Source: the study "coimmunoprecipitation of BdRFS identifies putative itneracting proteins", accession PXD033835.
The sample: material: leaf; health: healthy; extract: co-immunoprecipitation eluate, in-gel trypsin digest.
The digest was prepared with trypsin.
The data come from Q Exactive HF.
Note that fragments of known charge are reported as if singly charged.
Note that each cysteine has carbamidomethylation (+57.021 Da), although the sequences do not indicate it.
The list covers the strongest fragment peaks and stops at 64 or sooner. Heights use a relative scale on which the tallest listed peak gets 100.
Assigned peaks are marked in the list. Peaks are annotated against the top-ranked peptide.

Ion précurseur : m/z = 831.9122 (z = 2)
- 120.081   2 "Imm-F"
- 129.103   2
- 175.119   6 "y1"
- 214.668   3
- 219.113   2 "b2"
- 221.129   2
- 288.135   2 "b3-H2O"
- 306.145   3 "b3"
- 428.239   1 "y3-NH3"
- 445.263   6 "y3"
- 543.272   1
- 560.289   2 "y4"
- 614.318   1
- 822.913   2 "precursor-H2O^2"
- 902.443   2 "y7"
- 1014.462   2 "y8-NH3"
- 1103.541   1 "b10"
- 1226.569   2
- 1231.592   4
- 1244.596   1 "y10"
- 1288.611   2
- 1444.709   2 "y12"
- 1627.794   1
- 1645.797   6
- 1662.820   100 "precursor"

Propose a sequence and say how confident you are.
1) FASINVENVEDNRR [99%]

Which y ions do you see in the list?
y1, y3, y4, y7, y10 and y12.

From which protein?
Fructose-bisphosphate aldolase (LOC100825584, I1HUD0), residues 40 to 53.

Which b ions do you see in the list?
b2, b3 and b10.

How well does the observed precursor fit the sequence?
The theoretical m/z is 831.9133, which gives an error of -1.4 ppm.